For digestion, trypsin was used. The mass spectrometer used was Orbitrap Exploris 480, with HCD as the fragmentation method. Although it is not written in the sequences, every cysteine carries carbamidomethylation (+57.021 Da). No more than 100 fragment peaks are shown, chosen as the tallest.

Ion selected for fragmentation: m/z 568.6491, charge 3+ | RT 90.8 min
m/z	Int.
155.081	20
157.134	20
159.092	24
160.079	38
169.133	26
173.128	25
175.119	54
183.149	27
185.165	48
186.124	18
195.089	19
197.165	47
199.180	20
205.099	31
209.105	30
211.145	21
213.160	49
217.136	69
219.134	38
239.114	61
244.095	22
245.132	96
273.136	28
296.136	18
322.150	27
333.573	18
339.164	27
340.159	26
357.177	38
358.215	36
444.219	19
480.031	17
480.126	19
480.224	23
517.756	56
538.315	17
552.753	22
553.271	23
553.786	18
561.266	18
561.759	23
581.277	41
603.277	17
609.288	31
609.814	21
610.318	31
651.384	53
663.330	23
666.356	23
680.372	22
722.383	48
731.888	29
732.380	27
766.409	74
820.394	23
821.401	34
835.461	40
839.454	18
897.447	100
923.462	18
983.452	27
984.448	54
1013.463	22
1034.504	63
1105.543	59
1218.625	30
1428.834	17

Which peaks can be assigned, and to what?
y7 at 897.447 | y6 at 766.409 | y8 at 1034.504 | y9 at 1105.543 | y8^2+ at 517.756 | y1 at 175.119 | y5 at 651.384 | internal IML at 358.215 | y10^2+ 13C at 610.318 | y10 at 1218.625 | y12^2+ at 731.888 | y9^2+ at 553.271 | y11^2+ at 666.356 | y10^2+ at 609.814

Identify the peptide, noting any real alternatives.
KIMLIAHMDTVYLR (prob. 99%)

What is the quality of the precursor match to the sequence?
Taking 568.6494 as the calculated m/z, the error equals -0.5 ppm.

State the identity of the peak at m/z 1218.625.
The ion at m/z 1218.625 is y10, corresponding to the last 10 residues (IAHMDTVYLR), charge 1+.

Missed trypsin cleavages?
No cut occurred after K1, so the count is 1.